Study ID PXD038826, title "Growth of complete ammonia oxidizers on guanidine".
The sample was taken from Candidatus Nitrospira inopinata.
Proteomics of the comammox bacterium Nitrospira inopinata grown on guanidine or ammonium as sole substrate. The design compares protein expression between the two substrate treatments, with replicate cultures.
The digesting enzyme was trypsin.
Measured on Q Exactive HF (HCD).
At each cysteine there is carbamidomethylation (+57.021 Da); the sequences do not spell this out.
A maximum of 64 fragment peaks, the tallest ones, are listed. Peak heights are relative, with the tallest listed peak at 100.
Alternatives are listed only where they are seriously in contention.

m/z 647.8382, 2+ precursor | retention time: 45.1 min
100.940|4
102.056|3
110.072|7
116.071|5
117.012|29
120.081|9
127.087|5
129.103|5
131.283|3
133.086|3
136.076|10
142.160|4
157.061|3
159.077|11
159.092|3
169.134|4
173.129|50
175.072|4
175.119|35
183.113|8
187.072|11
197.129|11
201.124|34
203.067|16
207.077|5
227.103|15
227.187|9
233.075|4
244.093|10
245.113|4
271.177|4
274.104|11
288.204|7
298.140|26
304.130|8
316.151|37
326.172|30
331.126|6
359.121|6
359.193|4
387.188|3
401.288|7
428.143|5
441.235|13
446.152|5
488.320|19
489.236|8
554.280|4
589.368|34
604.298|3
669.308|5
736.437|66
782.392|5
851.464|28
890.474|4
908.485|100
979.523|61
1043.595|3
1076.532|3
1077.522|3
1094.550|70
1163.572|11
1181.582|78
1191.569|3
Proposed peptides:
1. ISDAGDFTSLIR | 99%
Mods: none; Chemical formula: C56H91N15O20; Mass error: +4.1 ppm; Share of listed intensity explained: 77%; Cleavages seen: 11 of 11; Protein's organism: Candidatus Nitrospira; Precursor neutral mass: 1293.662 Da
Explained peaks: y1 +R 175.119 | y2 +I 288.204 | y3 +L 401.288 | y4 +S 488.320 | y5 +T 589.368 | y6 +F 736.437 | y7 +D 851.464 | y8 +G 908.485 | y9 +A 979.523 | y10 +D 1094.550 | y11 +S 1181.582 | b2 +IS 201.124 | b3 +D 316.151 | b4 +A 387.188 | y2-NH3 271.177 | y8-H2O 890.474 | y10-H2O 1076.532 | y10-NH3 1077.522 | y11-H2O 1163.572 | b2-H2O 183.113 | b3-H2O 298.140 | a2 173.129 | a4 359.193 | internal DA-CO 159.077 | internal SD-CO 175.072 | internal DA 187.072 | internal SD 203.067 | internal DAG 244.093 | internal SDA 274.104 | internal SDAG 331.126 | internal DAGD 359.121 | immonium F 120.081